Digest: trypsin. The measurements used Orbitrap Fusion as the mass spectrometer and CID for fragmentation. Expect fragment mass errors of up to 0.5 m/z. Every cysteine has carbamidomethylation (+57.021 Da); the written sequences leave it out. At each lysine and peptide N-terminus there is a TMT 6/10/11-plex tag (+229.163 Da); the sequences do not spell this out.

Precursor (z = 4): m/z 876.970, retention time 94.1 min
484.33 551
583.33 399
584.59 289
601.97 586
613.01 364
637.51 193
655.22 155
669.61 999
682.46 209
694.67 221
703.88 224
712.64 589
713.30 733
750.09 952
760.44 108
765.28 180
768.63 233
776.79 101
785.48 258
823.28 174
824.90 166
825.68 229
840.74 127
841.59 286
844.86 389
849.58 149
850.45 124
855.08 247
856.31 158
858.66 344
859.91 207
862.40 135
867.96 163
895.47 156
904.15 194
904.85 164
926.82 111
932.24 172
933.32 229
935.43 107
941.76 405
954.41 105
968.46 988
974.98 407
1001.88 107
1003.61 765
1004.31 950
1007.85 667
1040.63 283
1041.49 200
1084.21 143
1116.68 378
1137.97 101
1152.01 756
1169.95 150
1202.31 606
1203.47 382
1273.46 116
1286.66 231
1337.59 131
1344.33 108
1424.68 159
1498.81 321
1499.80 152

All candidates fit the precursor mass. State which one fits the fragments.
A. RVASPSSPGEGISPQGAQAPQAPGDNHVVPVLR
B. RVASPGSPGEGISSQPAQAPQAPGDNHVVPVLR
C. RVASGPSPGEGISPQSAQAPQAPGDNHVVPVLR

It's C: RVASGPSPGEGISPQSAQAPQAPGDNHVVPVLR. The b and y ions that match come to 26 for A, 33 for B and 35 for C.

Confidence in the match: 99%
Annotation:
y(4)+ 484.33
y(5)+ 583.33
y(11)++ 601.97
b(11)++ 613.01
y(12)++ 637.51
b(12)++ 669.61
y(6)+ 682.46
y(20)+++ 694.67
b(13)++ 713.30
y(14)++ 750.09
y(15)++ 785.48
y(24)+++ 823.28
b(15)++ 825.68
y(16)++ 849.58
b(17)-H2O++ 895.47
b(17)++ 904.85
y(8)+ 933.32
b(18)++ 968.46
b(28)+++ 974.98
b(19)++ 1004.31
y(31)+++ or b(29)+++ 1007.85
b(21)++ 1116.68
b(22)++ 1152.01
y(23)++ 1169.95
y(12)+ 1273.46
b(25)++ 1286.66
b(12)+ 1337.59
b(13)+ 1424.68
y(14)+ 1498.81
y(14)+ isotope 1499.80